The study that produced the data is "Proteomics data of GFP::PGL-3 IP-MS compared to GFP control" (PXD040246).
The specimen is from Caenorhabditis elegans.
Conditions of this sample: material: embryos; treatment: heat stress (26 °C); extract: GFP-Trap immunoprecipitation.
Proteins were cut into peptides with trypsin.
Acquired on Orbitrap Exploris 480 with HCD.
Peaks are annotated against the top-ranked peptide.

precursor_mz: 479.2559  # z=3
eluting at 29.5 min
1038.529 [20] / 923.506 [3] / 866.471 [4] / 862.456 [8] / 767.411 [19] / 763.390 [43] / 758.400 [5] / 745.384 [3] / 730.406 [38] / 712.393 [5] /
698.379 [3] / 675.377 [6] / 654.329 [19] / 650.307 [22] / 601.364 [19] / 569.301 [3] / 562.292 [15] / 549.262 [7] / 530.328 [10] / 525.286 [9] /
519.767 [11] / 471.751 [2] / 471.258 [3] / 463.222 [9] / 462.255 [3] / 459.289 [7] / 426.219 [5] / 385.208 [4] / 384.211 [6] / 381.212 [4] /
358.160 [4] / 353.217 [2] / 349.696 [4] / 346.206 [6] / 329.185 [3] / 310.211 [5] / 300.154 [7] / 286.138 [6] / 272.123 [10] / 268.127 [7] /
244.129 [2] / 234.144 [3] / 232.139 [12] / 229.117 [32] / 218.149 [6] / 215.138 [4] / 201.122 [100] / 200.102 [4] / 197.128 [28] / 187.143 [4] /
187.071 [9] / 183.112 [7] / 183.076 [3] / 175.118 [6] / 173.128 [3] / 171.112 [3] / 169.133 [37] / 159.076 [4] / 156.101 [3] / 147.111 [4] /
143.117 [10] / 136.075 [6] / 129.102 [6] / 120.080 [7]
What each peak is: 175.118 = y(1) +R, 426.219 = y(3) +NH, 525.286 = y(4) +V, 654.329 = y(5) +E, 767.411 = y(6) +I, 384.211 = y(6)^2, 923.506 = y(8) +GV, 462.255 = y(8)^2, 229.117 = b(2) +ID, 300.154 = b(3) +A, 381.212 = b(4)-H2O, 201.122 = a(2), 286.138 = internal DAV
Best hit: IDAVNGVIEVNHR, probability 0.90
Chemical formula: C61H102N20O20; Error: -8.4 ppm; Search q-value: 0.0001; Source protein: 26S proteasome non-ATPase regulatory subunit 6 (rpn-7, Q20585); Location: 368-380; Observed mass: 1434.746 Da